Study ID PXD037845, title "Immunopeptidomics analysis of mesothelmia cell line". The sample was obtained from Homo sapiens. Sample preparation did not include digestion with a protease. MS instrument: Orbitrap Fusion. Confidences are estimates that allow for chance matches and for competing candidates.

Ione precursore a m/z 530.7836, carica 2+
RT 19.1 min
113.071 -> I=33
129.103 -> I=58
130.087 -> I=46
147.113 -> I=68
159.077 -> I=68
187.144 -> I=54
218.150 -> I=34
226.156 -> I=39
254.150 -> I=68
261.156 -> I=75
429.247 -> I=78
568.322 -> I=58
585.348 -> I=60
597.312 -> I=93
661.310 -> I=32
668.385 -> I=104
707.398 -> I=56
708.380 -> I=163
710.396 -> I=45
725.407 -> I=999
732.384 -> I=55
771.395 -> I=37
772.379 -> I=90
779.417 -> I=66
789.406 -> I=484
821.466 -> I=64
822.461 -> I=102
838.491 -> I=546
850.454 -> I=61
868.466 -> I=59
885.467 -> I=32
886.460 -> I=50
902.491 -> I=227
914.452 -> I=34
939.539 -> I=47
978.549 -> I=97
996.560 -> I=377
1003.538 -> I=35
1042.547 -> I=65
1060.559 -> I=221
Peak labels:
129.103	y1-H2O
130.087	y1-NH3
147.113	y1
159.077	b2
218.150	y2
254.150	b3-H2O
429.247	y4
568.322	y5-NH3
585.348	y5
668.385	y6-CH4SO
725.407	y7-CH4SO
732.384	y6
772.379	y7-NH3
779.417	b8-CH4SO
789.406	y7
838.491	y8-CH4SO
850.454	b9-CH4SO
885.467	y8-NH3
886.460	a9
902.491	y8
914.452	b9
939.539	y9-CH4SO
1003.538	y9
1060.559	prec
Leading candidate: GTIGM[+15.9949]RPNAK 99%
PTMs: oxidation on M5
Elemental formula: C43H77N15O14S
Explained intensity: 72%
Backbone bonds with an ion: 8 of 9
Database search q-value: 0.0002
Protein: Protein arginine N-methyltransferase 1 (PRMT1, Q99873)
Species: Homo sapiens
Stretches of unproven order: P7-N8